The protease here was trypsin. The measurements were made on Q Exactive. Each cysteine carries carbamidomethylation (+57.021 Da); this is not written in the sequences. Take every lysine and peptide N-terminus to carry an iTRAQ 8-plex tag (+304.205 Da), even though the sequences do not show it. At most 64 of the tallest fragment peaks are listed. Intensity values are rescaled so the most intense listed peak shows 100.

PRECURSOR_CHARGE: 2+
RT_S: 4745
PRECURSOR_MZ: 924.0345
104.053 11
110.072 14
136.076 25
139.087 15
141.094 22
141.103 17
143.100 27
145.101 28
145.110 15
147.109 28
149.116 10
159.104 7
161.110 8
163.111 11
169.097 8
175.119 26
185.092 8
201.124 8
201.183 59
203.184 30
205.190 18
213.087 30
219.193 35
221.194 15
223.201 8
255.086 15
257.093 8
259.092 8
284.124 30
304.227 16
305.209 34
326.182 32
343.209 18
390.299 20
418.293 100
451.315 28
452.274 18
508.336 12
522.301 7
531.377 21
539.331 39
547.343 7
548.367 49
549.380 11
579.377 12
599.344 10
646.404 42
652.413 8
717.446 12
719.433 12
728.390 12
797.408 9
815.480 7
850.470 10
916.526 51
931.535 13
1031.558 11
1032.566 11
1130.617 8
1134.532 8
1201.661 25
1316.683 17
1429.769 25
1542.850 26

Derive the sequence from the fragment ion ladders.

At charge 2+, a precursor m/z of 924.0345 gives a neutral mass of 1846.054 Da.

Take water plus a proton (19.018) as the start and read the y series from the C-terminus:
y1 175.119: +156.101 = R
y3 343.209: +168.090 = tentatively A + P, order unknown
y5 539.331: +196.122 = tentatively P + V, order unknown
y6 652.413: +113.082 = L/I
y7 815.480: +163.067 = Y
y8 916.526: +101.046 = T
y9 1031.558: +115.032 = D
y10 1130.617: +99.059 = V
y11 1201.661: +71.044 = A
y12 1316.683: +115.022 = D
y13 1429.769: +113.086 = L/I
Step from the last y ion to MH+: 417.29 = L/I with the terminal +304.21

The b series is read from the N-terminus and starts from a proton (1.007):
b1 418.293: +417.286 = L/I with the terminal +304.21
b2 531.377: +113.084 = L/I
b3 646.404: +115.027 = D
b4 717.446: +71.042 = A
b6 931.535: +214.089 = tentatively D + V, order unknown

From these steps alone: LLDAVDTYL{196.122}{168.090}R. I and L are not distinguished.

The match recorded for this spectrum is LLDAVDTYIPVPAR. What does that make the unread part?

- PV: calculated 196.121, observed 196.122
- PA: calculated 168.090, observed 168.090
The peptide's calculated mass is 1846.051 Da.

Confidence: 99%
Matched peaks: 136.076 immonium Y, 175.119 y1, 326.182 y3-NH3, 343.209 y3, 390.299 a1, 418.293 b1, 522.301 y5-NH3, 531.377 b2, 539.331 y5, 646.404 b3, 652.413 y6, 717.446 b4, 815.480 y7, 916.526 y8, 931.535 b6, 1031.558 y9, 1032.566 y9 13C, 1130.617 y10, 1201.661 y11, 1316.683 y12, 1429.769 y13